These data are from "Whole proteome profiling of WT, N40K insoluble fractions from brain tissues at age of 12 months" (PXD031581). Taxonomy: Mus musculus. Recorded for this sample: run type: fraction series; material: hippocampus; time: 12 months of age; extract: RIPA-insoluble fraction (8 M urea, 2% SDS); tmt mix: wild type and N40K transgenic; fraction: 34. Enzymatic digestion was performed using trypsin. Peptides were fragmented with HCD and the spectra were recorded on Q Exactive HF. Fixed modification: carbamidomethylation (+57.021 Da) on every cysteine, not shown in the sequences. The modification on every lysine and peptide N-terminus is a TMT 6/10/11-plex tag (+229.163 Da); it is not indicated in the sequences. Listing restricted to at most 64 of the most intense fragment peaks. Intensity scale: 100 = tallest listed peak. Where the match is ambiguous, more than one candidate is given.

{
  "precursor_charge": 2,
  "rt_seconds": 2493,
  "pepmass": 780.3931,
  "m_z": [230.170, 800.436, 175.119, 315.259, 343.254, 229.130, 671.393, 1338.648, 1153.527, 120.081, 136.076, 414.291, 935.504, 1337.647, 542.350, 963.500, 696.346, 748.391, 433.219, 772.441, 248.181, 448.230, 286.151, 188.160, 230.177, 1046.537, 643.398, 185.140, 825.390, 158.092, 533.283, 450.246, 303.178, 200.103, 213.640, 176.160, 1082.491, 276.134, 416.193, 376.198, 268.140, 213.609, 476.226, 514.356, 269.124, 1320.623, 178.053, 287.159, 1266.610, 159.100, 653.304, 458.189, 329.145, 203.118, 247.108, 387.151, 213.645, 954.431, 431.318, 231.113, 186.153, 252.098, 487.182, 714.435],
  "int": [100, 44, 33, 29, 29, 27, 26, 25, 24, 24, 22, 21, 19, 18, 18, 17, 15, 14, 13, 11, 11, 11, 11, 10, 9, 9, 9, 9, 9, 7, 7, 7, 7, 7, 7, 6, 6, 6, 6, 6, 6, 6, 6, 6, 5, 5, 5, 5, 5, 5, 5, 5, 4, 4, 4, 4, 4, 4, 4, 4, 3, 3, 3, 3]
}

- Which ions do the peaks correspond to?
  175.119 → y1 +R
303.178 → y2 +Q
450.246 → y3 +F
343.254 → b1 +I
414.291 → b2 +A
542.350 → b3 +Q
671.393 → b4 +E
800.436 → b5 +E
963.500 → b6 +Y
158.092 → y1-NH3
286.151 → y2-NH3
433.219 → y3-NH3
533.283 → y4-CH4SO
696.346 → y5-CH4SO
825.390 → y6-CH4SO
954.431 → y7-CH4SO
1082.491 → y8-CH4SO
1153.527 → y9-CH4SO
1046.537 → b7-CH4SO
315.259 → a1
514.356 → a3
643.398 → a4
772.441 → a5
935.504 → a6
748.391 → prec-CH4SO^2
329.145 → int AQE
387.151 → int QEE
458.189 → int AQEE
120.081 → imm. F
136.076 → imm. Y
230.170 → intact tag

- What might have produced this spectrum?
  IAQEEYM[+15.9949]FQR
Certainty: firm
Also possible: none

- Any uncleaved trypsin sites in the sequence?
  None present.

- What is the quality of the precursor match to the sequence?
  The mass error is +4.1 ppm, as the calculated m/z is 780.3899.

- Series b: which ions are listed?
  b1, b2, b3, b4, b5 and b6.